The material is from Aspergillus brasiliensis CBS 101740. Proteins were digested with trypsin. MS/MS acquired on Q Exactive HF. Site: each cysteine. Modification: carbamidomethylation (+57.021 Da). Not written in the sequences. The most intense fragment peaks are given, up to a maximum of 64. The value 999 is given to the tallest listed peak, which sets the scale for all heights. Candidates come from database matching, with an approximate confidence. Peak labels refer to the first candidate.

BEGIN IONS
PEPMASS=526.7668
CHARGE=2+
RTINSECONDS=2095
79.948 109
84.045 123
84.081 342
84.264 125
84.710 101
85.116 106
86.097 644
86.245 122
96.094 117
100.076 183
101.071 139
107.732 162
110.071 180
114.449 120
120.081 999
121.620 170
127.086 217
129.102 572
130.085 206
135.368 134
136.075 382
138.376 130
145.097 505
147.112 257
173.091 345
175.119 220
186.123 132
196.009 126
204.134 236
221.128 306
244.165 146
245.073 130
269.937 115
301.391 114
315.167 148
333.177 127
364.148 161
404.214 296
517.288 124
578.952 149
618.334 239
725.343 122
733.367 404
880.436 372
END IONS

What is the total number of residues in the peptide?
A total of 10 residues.

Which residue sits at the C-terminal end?
K, that is, lysine.

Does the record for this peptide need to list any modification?
Negative.

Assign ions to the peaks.
147.112 y1 | 204.134 y2 | 333.177 y3 | 404.214 y4 | 517.288 y5 | 618.334 y6 | 733.367 y7 | 880.436 y8 | 173.091 b2 | 129.102 y1-H2O | 130.085 y1-NH3 | 186.123 y2-H2O | 315.167 y3-H2O | 145.097 a2 | 364.148 internal TFD | 84.045 imm(E-H2O) | 84.081 imm(K-NH3) | 86.097 imm(L/I) | 120.081 imm(F)

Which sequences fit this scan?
{"ATFDTLAEGK": "confident, 99%"}

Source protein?
Isocitrate dehydrogenase [NAD] subunit 2, mitochondrial (ASPBRDRAFT_511333, A0A1L9UPW0), residues 353 to 362.

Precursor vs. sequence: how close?
The error is +0.4 ppm relative to the theoretical m/z of 526.7666.

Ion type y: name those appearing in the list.
y1, y2, y3, y4, y5, y6, y7 and y8.